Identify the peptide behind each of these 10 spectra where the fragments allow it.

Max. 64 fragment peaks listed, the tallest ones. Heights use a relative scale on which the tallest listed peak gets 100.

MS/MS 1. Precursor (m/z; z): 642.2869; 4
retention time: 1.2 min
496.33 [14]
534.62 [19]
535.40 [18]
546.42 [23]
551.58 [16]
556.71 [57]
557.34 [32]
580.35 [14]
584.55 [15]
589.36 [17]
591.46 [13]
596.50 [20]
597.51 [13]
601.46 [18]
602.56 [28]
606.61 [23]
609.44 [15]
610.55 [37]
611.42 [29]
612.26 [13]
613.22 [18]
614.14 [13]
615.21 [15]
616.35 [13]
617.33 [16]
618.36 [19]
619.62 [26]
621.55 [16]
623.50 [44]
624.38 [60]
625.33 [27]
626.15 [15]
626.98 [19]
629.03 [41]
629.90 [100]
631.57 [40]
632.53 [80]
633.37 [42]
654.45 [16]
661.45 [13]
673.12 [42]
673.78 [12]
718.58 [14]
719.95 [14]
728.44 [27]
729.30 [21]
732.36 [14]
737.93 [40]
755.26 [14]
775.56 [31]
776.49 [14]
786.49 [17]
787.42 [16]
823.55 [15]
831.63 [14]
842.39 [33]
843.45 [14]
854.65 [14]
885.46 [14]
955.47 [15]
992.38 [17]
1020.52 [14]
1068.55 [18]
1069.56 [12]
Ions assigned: y7 (842.39) | y11^2 (629.90) | y12^2 (673.12) | y13^2 (737.93) | y20^3 (775.56) | b6 (661.45) | b9 (992.38) | b11^2 (610.55) | b12^2 (654.45) | b14^2 (732.36) | b18^2 (955.47) | y7 M+1 (843.45)
Candidates, best first:
#1 AAVQQYMAEVESGVYPGEEHSFH picked at isotope +1	confident

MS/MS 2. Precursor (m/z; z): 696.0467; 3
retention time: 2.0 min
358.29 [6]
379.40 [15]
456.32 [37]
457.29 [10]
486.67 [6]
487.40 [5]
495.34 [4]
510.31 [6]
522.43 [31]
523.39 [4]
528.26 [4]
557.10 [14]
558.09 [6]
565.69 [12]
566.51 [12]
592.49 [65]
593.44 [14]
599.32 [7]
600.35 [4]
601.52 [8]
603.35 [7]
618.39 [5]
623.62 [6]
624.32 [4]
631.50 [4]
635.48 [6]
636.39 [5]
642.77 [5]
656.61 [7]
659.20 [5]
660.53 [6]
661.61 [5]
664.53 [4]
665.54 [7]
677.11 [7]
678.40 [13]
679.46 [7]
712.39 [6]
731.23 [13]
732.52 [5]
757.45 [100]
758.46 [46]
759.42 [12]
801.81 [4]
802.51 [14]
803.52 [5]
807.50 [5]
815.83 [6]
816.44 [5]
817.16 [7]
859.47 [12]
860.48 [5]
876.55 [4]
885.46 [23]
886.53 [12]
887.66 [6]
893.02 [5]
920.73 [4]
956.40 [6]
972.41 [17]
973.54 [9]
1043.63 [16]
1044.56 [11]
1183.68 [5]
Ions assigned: y4 (456.32) | y5 (603.35) | y6 (660.53) | y7 (757.45) | y7^2 (379.40) | y8 (885.46) | y14^2 (678.40) | b5 (618.39) | b7 (802.51) | b8 (859.47) | b9 (972.41) | b11^2 (565.69) | b12^2 (601.52) | b13^2 (665.54) | b12-H2O (1183.68) | b12-H2O^2 (592.49) | y10^2 or b10^2 (522.43) | y10 or b10 (1043.63) | y4 M+1 (457.29) | y7 M+1 (758.46) | b7 M+1 (803.52) | b8 M+1 (860.48) | y8 M+1 (886.53) | b9 M+1 (973.54)
Candidates, best first:
#1 (ac)-IFSDLLAGLASAQPGFPLAR	likely

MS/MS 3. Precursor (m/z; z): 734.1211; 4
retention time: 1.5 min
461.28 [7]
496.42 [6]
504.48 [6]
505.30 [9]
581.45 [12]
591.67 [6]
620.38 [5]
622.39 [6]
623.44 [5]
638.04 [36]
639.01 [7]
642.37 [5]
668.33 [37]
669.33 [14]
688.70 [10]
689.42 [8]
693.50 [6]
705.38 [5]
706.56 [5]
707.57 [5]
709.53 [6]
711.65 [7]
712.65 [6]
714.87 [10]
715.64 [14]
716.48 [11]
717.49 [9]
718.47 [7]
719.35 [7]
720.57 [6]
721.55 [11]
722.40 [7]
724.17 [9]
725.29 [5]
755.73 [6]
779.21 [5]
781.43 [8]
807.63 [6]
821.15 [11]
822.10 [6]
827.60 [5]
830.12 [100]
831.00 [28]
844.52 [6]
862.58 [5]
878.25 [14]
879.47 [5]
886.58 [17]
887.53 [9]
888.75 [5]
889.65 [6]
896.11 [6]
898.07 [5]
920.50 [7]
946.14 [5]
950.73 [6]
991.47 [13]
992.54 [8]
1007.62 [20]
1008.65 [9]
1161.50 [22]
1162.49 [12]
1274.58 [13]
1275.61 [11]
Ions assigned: y4 (505.30) | y5 (668.33) | y15^2 (830.12) | y16^2 (886.58) | y17^2 (950.73) | b9 (920.50) | b11 (1161.50) | b11^2 (581.45) | b12 (1274.58) | b12^2 (638.04) | b14^2 (714.87) | b16^2 (827.60) | y6 or y14^2 (781.43) | y5 M+1 (669.33) | b11 M+1 (1162.49) | b12 M+1 (1275.61)
Candidates, best first:
#1 VALFSTGDELQLPGQPLEAGQIYDTNR picked at isotope +1	probable

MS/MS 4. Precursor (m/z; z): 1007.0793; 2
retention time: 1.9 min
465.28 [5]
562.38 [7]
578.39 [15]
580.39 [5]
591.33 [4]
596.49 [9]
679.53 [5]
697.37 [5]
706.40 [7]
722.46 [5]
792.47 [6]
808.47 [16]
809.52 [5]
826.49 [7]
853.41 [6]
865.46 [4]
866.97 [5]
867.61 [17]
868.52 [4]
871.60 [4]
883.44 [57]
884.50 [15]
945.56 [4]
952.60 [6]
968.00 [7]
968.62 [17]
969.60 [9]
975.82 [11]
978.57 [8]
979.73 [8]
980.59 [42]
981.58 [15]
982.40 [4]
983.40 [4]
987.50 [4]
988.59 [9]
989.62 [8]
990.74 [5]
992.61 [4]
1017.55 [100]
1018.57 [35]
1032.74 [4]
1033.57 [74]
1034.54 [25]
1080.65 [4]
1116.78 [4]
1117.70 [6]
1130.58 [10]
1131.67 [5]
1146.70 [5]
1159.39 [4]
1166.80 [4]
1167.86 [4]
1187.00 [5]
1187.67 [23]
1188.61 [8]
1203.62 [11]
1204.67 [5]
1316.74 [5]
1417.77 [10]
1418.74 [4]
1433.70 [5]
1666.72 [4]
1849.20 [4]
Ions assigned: y5 (591.33) | y6 (706.40) | y9 (1017.55) | y10 (1130.58) | y11 (1187.67) | y12 (1316.74) | y13 (1417.77) | b5 (596.49) | b6 (697.37) | b7 (826.49) | b8 (883.44) | b4-H2O (465.28) | b5-H2O (578.39) | b6-H2O (679.53) | b7-H2O (808.47) | b8-H2O (865.46) | b9-H2O (978.57) | a9 (968.62) | a11 (1166.80) | b7-H2O M+1 (809.52) | b8 M+1 (884.50) | y9 M+1 (1018.57) | y10 M+1 (1131.67) | y11 M+1 (1188.61) | y13 M+1 (1418.74)
Candidates, best first:
#1 (ac)-LIITITEGIPTLDMLTVK	unlikely

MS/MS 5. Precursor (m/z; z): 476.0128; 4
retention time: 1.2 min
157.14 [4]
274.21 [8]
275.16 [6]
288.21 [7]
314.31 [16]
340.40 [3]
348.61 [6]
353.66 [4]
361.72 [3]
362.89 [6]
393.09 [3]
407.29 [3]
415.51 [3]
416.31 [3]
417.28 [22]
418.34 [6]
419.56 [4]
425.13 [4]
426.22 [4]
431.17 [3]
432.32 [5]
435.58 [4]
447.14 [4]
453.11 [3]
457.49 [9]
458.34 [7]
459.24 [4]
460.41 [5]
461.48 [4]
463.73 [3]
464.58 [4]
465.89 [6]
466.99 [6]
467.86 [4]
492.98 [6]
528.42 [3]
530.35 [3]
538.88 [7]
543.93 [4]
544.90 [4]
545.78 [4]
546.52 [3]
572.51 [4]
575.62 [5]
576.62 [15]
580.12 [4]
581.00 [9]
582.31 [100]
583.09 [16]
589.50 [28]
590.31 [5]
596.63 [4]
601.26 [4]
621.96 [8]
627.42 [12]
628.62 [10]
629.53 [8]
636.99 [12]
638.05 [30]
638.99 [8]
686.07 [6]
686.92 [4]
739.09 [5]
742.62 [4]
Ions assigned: y2 (288.21) | y3 (417.28) | y4 (530.35) | y5 (627.42) | y5^2 (314.31) | y11^2 (589.50) | y15^3 (582.31) | b4 (407.29) | b12^2 (638.05) | b16^3 or y15-H2O^3 (576.62) | y3 M+1 (418.34)
Candidates, best first:
#1 GVIHW(diox)VSAAHALPIEIR	probable

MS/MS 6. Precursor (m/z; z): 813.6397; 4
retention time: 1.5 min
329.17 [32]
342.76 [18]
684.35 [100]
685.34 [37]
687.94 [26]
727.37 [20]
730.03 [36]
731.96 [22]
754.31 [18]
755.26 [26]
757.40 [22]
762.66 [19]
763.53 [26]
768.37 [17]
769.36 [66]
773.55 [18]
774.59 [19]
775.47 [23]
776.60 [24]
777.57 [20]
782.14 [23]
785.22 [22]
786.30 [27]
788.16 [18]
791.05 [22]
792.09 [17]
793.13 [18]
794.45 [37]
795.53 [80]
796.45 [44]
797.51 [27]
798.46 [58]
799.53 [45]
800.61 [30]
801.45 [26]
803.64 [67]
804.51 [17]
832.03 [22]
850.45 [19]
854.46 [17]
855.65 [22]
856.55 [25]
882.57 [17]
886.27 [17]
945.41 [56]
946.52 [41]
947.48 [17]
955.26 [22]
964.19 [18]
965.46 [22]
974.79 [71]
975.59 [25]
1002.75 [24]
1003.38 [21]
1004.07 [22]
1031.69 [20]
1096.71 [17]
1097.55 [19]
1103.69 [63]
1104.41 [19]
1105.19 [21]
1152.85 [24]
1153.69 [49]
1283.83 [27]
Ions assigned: y3 (329.17) | y6 (684.35) | y6^2 (342.76) | y7 (798.46) | y8 (945.41) | y15^2 (794.45) | b12^2 (775.47) | b13^2 (832.03) | b14^2 (882.57) | b16^2 (1003.38) | b17^2 (1031.69) | b19^2 (1103.69) | b20^3 (769.36) | b22^2 (1283.83) | b25^3 (974.79) | y6 M+1 (685.34)
Candidates, best first:
#1 DYYEKDEELHQVLTQIGSGVFNPEEPGR picked at isotope +2	probable

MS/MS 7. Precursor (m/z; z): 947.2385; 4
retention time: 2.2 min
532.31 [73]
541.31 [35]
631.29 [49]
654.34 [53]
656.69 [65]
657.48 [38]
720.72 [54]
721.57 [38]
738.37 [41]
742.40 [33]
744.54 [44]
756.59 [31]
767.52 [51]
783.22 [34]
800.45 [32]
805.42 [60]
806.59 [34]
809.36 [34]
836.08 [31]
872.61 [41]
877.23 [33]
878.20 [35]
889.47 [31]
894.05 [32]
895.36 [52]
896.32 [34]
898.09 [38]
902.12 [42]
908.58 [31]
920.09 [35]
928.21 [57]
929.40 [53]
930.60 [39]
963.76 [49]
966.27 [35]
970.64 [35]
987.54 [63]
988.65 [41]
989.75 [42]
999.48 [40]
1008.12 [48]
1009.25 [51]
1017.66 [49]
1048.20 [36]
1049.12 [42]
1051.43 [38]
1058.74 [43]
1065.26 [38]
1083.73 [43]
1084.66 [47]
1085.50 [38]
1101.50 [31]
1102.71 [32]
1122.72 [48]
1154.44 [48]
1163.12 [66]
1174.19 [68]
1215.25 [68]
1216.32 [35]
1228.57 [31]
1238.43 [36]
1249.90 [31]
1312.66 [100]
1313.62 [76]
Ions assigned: y9 (889.47) | y10 (1017.66) | y20^2 (963.76) | y25^2 (1163.12) | b8 (800.45) | b10 (970.64) | b11 (1083.73)
Candidates, best first:
#1 IAC(cam)LSALAAVLAFSAGTAVAATSTVTGGYAQSDAQGVANK picked at isotope +2	probable

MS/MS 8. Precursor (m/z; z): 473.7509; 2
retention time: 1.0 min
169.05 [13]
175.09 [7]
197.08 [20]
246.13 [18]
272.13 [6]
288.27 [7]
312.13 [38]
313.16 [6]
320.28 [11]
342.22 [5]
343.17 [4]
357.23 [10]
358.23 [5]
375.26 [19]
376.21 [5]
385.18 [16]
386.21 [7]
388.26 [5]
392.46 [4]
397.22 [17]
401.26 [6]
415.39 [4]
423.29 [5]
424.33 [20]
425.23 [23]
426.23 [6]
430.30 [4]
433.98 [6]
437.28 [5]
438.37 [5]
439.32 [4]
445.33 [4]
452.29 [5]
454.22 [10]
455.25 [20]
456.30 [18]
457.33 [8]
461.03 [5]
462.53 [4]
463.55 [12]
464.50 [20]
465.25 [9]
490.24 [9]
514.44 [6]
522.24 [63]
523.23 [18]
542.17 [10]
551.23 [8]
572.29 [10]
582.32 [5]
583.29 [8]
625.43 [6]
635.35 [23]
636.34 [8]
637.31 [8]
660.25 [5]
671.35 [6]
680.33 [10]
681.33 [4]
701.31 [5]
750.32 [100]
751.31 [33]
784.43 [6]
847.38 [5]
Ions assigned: no assignments
Candidates, best first: none found

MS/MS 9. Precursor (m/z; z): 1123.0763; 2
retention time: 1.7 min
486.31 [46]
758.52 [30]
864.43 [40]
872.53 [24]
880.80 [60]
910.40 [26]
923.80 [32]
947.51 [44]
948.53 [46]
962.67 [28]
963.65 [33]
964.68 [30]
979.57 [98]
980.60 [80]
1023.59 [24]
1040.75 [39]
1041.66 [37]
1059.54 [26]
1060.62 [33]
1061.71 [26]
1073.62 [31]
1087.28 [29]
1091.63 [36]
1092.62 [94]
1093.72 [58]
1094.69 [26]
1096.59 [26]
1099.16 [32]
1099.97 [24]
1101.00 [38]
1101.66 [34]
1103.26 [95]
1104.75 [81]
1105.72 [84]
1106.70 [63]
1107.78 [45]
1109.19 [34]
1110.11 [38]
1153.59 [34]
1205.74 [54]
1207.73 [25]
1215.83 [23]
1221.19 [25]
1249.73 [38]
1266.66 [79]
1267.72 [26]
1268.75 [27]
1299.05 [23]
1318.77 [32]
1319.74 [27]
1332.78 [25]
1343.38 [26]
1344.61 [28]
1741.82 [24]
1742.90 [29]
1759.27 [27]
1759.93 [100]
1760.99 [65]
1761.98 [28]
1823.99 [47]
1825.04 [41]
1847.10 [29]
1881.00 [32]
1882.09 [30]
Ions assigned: y7 (864.43) | y8 (979.57) | y9 (1092.62) | y10 (1205.74) | y11 (1318.77) | y15 (1759.93) | y15^2 (880.80) | y16 (1847.10) | b5 (486.31) | b11 (1153.59) | b12 (1266.66) | b17 (1823.99) | b18 (1881.00) | y15-NH3 (1742.90) | b9-NH3 (910.40) | b10-NH3 (1023.59) | b12-NH3 (1249.73) | y9 M+1 (1093.72) | b12 M+1 (1267.72) | y11 M+1 (1319.74) | y15 M+1 (1760.99) | b17 M+1 (1825.04) | b18 M+1 (1882.09)
Candidates, best first:
#1 GLDLSPTNELLIDESLIGW(diox)K	probable

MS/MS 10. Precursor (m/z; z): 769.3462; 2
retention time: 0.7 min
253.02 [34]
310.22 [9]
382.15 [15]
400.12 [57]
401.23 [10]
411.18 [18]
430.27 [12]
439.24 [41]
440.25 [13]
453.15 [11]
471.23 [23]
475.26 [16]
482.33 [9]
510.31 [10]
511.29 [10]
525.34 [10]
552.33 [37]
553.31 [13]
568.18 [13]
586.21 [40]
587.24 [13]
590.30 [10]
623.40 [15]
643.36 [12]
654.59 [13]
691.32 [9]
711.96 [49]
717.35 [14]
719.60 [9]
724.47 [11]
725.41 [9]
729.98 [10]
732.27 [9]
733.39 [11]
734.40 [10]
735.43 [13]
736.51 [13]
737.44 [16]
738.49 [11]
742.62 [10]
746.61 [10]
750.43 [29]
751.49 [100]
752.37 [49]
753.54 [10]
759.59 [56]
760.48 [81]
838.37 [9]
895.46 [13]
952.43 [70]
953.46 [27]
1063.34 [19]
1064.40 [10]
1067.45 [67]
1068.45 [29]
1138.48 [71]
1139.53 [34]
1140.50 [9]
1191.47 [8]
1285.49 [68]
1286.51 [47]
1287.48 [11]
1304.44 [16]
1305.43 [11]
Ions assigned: y4 (475.26) | y5 (590.30) | y6 (737.44) | y7 (838.37) | y8 (895.46) | y9 (952.43) | y10 (1067.45) | y11 (1138.48) | y12 (1285.49) | y13^2 (711.96) | b2 (253.02) | b3 (400.12) | b4 (471.23) | b5 (586.21) | b10 (1063.34) | b11 (1191.47) | b12 (1304.44) | b3-H2O (382.15) | b4-H2O (453.15) | b5-H2O (568.18) | y12^2 or b6 (643.36) | precursor-H2O^2 (760.48) | b3 M+1 (401.23) | b5 M+1 (587.24) | y9 M+1 (953.46) | b10 M+1 (1064.40) | y10 M+1 (1068.45) | y11 M+1 (1139.53) | y12 M+1 (1286.51) | b12 M+1 (1305.43)
Candidates, best first:
#1 DHFAN(deam)GGTFDQISK	confident

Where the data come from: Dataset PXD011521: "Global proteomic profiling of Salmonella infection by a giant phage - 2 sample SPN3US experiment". Proteolytic enzyme: trypsin. Mass spectrometer: LTQ Orbitrap Velos. Fragments were measured at unit resolution, so match them within 0.5 m/z.